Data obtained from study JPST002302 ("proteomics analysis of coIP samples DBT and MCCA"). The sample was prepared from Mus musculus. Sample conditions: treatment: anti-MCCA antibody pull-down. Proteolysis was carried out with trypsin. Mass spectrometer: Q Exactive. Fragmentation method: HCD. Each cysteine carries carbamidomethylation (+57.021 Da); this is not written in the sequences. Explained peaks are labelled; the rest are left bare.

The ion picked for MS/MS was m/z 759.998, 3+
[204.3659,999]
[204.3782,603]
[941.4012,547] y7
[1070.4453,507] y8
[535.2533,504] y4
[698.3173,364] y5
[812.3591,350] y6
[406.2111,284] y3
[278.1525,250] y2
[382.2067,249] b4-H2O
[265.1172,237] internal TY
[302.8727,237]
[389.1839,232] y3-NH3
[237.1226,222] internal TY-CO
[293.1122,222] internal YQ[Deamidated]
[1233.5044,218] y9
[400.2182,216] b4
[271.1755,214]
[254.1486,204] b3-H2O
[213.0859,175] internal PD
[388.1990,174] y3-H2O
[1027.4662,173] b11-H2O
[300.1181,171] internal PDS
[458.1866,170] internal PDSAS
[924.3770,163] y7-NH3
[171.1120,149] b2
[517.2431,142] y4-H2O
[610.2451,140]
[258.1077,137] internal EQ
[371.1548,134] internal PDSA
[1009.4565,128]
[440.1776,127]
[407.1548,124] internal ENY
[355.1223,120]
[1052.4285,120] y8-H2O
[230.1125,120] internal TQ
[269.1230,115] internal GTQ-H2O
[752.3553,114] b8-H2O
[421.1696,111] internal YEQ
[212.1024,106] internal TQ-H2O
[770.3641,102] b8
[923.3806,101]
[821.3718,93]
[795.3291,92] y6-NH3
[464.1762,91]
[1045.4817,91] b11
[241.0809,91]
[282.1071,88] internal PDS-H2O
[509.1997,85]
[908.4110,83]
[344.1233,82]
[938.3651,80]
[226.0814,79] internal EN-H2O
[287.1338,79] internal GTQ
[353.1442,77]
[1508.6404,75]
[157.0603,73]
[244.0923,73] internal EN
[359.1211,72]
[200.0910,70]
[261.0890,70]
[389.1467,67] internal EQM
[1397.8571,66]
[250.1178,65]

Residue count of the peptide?
20 residues.

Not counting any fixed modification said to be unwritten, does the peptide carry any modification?
Yes. Mods: deamidation on Q13.

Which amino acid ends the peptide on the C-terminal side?
It is lysine (K).

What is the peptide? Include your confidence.
LGTQPDSASSTYQ[Deamidated]ENYEQMK, 99%

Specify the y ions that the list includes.
y2, y3, y4, y5, y6, y7, y8 and y9.

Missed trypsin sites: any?
The peptide contains none.

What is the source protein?
Methylcrotonoyl-CoA carboxylase beta chain, mitochondrial (Mccc2, Q3ULD5), residues 31 to 50.

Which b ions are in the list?
b2, b4, b8 and b11.